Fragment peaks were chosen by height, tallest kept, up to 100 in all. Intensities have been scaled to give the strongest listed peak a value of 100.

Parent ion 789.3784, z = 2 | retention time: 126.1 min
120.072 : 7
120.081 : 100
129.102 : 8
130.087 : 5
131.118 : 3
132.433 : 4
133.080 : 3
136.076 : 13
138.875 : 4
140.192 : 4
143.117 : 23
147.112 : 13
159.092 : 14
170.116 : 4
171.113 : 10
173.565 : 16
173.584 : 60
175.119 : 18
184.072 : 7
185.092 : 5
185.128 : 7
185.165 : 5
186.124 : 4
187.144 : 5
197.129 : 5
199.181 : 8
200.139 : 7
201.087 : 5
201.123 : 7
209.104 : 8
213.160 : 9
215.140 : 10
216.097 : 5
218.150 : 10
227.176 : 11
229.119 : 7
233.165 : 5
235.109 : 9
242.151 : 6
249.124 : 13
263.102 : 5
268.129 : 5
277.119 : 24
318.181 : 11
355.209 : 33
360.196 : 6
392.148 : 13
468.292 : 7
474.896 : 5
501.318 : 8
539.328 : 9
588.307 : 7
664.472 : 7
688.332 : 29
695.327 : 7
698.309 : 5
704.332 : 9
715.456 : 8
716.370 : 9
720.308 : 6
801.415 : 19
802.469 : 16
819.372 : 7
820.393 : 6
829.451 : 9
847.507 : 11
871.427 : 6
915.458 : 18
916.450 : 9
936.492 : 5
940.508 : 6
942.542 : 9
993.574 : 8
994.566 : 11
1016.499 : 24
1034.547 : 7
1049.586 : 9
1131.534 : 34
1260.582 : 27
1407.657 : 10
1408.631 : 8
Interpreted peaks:
120.081,immonium F
129.102,y1-H2O
130.087,y1-NH3
143.117,a2
147.112,y1
171.113,b2
185.128,int AI
200.139,y2-H2O
201.123,y2-NH3
209.104,int HA
216.097,int TN
218.150,y2
249.124,int FE-CO
277.119,int FE
318.181,b3
355.209,y3
392.148,int FED
468.292,y4
539.328,y5
688.332,y6
695.327,y12-H2O++
704.332,y12++
801.415,y7
915.458,y8
1016.499,y9
1131.534,y10
1260.582,y11
1407.657,y12
What it could be:
1) GLFEDTNLC[Methylthio]AIHAK, probability 0.99
Calculated monoisotopic mass: 1576.7378 Da | Error: +2.8 ppm | Observed mass: 1576.742 Da

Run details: The sample was prepared from Mus musculus. The proteins underwent trypsin digestion. Acquired on Orbitrap Fusion ETD with HCD.